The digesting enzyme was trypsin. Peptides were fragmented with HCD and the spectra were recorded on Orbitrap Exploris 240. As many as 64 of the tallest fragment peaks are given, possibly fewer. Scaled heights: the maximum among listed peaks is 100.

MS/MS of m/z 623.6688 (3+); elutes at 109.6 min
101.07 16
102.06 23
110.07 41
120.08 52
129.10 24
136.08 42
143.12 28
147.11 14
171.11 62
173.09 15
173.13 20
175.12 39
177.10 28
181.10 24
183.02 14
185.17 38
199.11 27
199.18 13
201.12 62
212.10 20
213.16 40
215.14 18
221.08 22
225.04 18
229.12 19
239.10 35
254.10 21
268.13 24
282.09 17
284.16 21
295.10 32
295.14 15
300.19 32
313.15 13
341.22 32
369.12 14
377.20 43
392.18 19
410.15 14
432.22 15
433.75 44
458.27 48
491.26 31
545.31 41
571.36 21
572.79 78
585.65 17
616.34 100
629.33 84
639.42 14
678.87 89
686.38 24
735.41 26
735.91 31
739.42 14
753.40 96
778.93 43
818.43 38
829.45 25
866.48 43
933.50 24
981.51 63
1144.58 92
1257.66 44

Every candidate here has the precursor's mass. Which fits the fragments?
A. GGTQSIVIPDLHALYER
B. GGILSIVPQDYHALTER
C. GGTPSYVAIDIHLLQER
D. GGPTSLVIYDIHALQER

Final answer: D, GGPTSLVIYDIHALQER.

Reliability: 0.99
Fragment matches: 101.07 is imm(Q) | 102.06 is imm(E) | 110.07 is imm(H) | 136.08 is imm(Y) | 171.11 is int. PT-CO | 173.13 is int. SL-CO | 175.12 is y(1) | 181.10 is int. PT-H2O | 185.17 is int. LV-CO | 199.11 is int. PT | 201.12 is int. SL | 212.10 is b(3) | 213.16 is int. LV | 229.12 is int. DI | 295.14 is b(4)-H2O | 300.19 is int. SLV | 313.15 is b(4) | 377.20 is y(6)++ | 392.18 is int. IYD | 432.22 is y(3) | 433.75 is y(7)++ | 491.26 is y(8)++ | 545.31 is y(4) | 572.79 is y(9)++ | 585.65 is y(15)+++ | 616.34 is y(5) | 629.33 is y(10)++ | 678.87 is y(11)++ | 735.41 is y(12)++ | 735.91 is y(12)++ isotope | 753.40 is y(6) | 778.93 is y(13)++ | 829.45 is y(14)++ | 866.48 is y(7) | 981.51 is y(8) | 1144.58 is y(9) | 1257.66 is y(10)